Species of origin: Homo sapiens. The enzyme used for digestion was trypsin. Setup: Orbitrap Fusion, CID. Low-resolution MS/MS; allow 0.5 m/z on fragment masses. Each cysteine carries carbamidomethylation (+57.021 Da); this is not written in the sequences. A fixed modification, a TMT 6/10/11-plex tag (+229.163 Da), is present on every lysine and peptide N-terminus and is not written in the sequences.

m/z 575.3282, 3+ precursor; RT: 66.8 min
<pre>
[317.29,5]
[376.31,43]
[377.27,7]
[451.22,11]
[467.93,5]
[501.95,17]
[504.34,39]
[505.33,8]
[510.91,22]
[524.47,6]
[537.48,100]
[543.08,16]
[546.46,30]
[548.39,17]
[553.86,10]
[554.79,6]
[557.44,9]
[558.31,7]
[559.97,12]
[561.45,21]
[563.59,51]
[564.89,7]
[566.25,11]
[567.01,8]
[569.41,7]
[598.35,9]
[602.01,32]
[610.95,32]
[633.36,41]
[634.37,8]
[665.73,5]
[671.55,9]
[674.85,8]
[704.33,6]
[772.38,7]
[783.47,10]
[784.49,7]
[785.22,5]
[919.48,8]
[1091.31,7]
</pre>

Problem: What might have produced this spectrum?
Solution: LQSLTM[Oxidation]TAEQK (0.99)

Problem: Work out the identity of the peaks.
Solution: b8-H2O++ 537.48; y1 376.31; y3 633.36; y2 504.34; b9++ 610.95; b9-H2O++ 602.01; b8++ 546.46; b7++ 510.91; b7-H2O++ 501.95; b6-H2O++ 451.22; b4 671.55; b10++ 674.85; b6 919.48; y2 isotope 505.33; y3 isotope 634.37; precursor-H2O+++ 569.41; y1 isotope 377.27; b5 772.38; y4 704.33; y6-H2O++ 467.93; y3++ 317.29

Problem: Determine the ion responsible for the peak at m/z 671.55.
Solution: The ion b4 gives the peak at m/z 671.55; it corresponds to the first 4 residues (LQSL), charge 1+.